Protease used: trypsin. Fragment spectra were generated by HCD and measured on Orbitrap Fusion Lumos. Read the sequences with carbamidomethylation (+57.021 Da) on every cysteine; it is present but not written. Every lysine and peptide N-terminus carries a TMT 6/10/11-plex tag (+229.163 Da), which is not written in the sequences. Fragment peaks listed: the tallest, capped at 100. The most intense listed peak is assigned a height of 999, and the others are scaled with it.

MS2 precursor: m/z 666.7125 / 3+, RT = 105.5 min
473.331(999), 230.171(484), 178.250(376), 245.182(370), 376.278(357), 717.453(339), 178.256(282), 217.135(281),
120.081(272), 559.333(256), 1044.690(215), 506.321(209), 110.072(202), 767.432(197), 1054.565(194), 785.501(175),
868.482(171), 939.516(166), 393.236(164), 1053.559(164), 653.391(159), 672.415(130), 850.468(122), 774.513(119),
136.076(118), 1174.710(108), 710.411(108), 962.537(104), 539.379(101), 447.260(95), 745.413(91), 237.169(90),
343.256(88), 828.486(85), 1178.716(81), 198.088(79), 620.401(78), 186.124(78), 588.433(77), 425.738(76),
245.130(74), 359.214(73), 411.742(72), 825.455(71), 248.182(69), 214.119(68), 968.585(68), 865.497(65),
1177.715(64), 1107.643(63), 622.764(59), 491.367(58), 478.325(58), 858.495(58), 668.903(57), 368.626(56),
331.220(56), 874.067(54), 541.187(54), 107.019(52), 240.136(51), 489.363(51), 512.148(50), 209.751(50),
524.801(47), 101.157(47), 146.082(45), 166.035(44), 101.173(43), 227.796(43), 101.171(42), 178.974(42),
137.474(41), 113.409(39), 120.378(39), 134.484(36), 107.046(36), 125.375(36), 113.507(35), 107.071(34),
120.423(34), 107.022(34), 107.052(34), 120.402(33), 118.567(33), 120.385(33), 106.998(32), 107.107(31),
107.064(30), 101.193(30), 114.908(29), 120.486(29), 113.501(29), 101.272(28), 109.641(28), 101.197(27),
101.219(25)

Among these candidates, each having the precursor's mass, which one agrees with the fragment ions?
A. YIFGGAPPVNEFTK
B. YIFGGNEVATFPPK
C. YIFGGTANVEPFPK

Option C: YIFGGTANVEPFPK. Ion matches (b and y): 6 for A, 10 for B and 13 for C.

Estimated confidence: 99%
Fragment assignments: 120.081: imm. F, 136.076: imm. Y, 230.171: intact tag, 237.169: y2^2, 376.278: y1, 393.236: b1, 473.331: y2, 478.325: a2, 506.321: b2, 620.401: y3, 653.391: b3, 710.411: b4, 717.453: y4, 767.432: b5, 828.486: y5-H2O, 850.468: b6-H2O, 868.482: b6, 939.516: b7, 1053.559: b8, 1054.565: b8+i